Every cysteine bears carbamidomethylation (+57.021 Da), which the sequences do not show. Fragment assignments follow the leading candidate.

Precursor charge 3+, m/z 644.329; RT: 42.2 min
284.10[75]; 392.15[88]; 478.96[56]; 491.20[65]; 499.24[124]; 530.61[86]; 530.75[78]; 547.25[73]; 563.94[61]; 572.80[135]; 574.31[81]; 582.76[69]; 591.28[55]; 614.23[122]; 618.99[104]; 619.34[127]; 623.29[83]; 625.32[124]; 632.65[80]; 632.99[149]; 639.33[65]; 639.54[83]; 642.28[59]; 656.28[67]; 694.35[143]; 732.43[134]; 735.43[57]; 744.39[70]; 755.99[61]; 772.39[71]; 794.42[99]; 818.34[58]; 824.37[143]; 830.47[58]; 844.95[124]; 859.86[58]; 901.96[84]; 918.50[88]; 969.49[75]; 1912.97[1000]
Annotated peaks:
694.35	y12++
572.80	y10++
732.43	y6
619.34	y5
625.32	PEDAIV internal
844.95	y15++
794.42	y14++
918.50	y8
901.96	y16++
642.28	b6-NH3
591.28	b11-H2O++
Suggested sequence: QNTTVDKPEDAIVIEMK (0.99)
Chemical formula: C82H139N21O30S
Monoisotopic mass: 1929.9717 Da
Protein match: Proliferating cellular nuclear antigen 1 (PCNA, Q9M7Q7)
Taxon: Arabidopsis thaliana

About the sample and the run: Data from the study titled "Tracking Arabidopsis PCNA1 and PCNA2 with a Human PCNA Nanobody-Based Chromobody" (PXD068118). The analysed material came from Arabidopsis thaliana. Recorded for this sample: material: flower buds; genotype: pPCNA1-PCNA1-TagRFP expressing; treatment: pull-down with RFP-Trap; extract: formaldehyde cross-linked RFP-Trap immunoprecipitate. Protease for the digest: trypsin. Run on timsTOF Pro 2.